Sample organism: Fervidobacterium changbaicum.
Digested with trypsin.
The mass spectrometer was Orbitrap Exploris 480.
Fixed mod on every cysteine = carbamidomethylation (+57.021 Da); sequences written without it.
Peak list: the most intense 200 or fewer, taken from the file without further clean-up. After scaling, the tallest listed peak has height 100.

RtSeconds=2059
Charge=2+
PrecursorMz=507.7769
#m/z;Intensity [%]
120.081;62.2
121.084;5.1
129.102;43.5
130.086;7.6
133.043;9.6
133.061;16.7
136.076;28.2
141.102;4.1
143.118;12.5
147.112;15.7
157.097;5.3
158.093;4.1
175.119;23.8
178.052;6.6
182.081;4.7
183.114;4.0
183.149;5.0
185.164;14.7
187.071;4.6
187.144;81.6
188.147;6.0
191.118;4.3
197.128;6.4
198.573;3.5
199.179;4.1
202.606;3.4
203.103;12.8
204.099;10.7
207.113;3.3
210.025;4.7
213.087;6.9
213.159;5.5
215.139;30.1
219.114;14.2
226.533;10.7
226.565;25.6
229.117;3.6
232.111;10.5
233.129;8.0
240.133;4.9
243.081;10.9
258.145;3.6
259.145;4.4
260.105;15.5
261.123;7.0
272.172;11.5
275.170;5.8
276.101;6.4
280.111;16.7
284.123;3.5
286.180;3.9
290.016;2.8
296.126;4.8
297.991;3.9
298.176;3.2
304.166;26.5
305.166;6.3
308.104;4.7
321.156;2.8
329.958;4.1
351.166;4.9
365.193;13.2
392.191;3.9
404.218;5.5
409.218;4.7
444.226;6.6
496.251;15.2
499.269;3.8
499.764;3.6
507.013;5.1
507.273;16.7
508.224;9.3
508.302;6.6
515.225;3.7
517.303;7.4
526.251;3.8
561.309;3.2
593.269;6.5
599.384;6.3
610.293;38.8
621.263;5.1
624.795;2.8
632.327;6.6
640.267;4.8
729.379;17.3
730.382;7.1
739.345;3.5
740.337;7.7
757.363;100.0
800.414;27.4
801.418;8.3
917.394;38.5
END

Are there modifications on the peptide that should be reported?
No.

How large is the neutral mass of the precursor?
From (m/z − 1.00728) × 2 we get 1013.539 Da.

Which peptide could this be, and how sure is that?
TIAPDLEQK
Confidence in the match: confident, 99%

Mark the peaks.
y1-H2O at 129.102; y1-NH3 at 130.086; y1 at 147.112; a2 at 187.144; a2 13C at 188.147; b2-H2O at 197.128; b2 at 215.139; y2-NH3 at 258.145; y2 at 275.170; internal APD at 284.123; b3 at 286.180; y6^2+ at 365.193; y7-NH3^2+ at 392.191; y3 at 404.218; parent-NH3^2+ at 499.269; y4 at 517.303; y5 at 632.327; y6 at 729.379; y6 13C at 730.382; y7 at 800.414; y7 13C at 801.418

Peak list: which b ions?
b2 and b3.

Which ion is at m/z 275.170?
m/z 275.170 corresponds to y2, i.e. the last 2 residues (QK), charge 1+.

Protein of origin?
Phosphate butyryltransferase (CBS1_01035, A0ABX5QPS2), residues 141 to 149.